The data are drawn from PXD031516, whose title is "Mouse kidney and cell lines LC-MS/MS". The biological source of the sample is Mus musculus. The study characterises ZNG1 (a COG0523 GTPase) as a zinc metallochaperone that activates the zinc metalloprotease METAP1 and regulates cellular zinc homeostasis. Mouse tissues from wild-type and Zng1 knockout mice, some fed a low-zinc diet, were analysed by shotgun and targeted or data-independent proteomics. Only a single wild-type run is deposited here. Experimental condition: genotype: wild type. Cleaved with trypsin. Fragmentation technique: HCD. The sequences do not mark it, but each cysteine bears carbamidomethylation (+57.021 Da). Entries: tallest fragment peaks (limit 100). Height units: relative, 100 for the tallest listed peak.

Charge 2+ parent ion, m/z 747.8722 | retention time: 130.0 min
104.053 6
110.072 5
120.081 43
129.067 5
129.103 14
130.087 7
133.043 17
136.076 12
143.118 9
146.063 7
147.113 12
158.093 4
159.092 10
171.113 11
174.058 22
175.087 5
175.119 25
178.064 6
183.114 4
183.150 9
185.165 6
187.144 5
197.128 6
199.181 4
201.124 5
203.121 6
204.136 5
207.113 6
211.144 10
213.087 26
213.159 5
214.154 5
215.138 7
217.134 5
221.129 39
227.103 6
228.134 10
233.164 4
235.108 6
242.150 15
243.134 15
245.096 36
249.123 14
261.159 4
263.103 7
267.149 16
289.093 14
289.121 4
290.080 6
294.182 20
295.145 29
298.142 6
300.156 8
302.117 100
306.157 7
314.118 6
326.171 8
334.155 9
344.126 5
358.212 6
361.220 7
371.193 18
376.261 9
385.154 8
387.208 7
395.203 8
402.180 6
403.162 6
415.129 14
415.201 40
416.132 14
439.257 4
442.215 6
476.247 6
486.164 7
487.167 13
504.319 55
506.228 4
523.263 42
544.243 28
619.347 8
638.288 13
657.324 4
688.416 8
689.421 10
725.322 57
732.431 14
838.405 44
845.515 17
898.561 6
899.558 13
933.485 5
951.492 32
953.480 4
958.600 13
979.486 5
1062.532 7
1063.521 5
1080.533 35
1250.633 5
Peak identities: [(302.117, "b3"), (725.322, "y6"), (838.405, "y7"), (523.263, "y4"), (415.201, "b4"), (245.096, "b2"), (1080.533, "y9"), (951.492, "y8"), (544.243, "b5"), (175.119, "y1"), (174.058, "b1"), (371.193, "int(AGLE)"), (242.150, "int(AGL)"), (243.134, "int(LE)"), (638.288, "y5"), (136.076, "Imm-Y"), (171.113, "int(GL)"), (143.118, "int(GL-CO)"), (300.156, "int(GLE)"), (395.203, "y3"), (1062.532, "y9-H2O"), (215.138, "int(LE-CO)"), (146.063, "a1"), (387.208, "a4"), (476.247, "y8++"), (104.053, "Imm-M"), (933.485, "y8-H2O"), (129.067, "int(AG)"), (201.124, "int(LS)"), (1250.633, "y11"), (657.324, "b6"), (183.114, "int(LS-H2O)"), (158.093, "y1-NH3")]
Best match: [Acetyl]-MAGLELLSDQGYR (good, 90%)
Monoisotopic mass: 1493.7184 Da; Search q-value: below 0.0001; Protein match: Exosome complex component RRP41 (Exosc4, Q921I9); Protein positions: 1-13; Neutral mass: 1493.730 Da; Stretches of unproven order: G11-Y12